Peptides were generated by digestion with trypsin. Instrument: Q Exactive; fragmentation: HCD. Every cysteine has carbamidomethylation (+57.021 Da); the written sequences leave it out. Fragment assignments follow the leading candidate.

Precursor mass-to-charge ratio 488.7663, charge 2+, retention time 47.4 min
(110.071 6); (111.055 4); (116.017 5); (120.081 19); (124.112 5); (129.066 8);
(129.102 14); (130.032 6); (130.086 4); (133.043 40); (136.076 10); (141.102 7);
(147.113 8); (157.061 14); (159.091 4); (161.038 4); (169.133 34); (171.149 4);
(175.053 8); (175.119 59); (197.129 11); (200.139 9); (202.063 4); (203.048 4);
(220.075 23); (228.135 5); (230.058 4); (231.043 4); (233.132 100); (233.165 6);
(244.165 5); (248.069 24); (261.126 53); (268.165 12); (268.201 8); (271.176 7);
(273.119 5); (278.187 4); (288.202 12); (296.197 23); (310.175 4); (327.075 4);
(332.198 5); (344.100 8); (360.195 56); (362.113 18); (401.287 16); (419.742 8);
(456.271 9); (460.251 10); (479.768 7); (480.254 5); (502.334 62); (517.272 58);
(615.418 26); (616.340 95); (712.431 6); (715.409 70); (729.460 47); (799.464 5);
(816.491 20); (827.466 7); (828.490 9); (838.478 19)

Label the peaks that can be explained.
175.119: y1, 288.202: y2, 401.287: y3, 502.334: y4, 615.418: y5, 729.460: y6, 816.491: y7, 248.069: b2, 362.113: b3, 271.176: y2-NH3, 712.431: y6-NH3, 799.464: y7-NH3, 230.058: b2-H2O, 344.100: b3-H2O, 133.043: a1, 220.075: a2, 480.254: precursor-NH3++

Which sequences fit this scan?
CSNITIIR (confident)

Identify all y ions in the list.
y1, y2, y3, y4, y5, y6 and y7.

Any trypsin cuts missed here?
None present.

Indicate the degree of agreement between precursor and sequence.
With a calculated m/z of 488.7659, the error comes to +0.9 ppm.

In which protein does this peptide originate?
Uridine phosphorylase 1 (Upp1, P52624), residues 132 to 139.